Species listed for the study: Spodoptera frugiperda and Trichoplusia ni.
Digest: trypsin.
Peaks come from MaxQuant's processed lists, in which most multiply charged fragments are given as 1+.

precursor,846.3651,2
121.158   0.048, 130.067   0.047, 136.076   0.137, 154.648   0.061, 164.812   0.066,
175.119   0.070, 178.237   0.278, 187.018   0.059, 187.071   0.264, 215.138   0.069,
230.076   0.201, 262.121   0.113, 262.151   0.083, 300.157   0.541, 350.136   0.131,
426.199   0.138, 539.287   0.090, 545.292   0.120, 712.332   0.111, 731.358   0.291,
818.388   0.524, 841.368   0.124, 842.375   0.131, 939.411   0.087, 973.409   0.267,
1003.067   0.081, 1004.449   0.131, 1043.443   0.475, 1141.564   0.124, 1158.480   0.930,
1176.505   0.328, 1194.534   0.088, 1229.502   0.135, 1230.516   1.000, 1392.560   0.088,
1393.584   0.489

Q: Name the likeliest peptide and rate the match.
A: DALYADAMEYASESR 0.99

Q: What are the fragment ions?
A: 136.076: immonium Y; 175.119: y1; 187.071: b2; 262.151: y2; 300.157: b3; 350.136: int YAD; 712.332: y6; 841.368: y7; 842.375: y7 iso1; 1043.443: y9; 1158.480: y10; 1229.502: y11; 1392.560: y12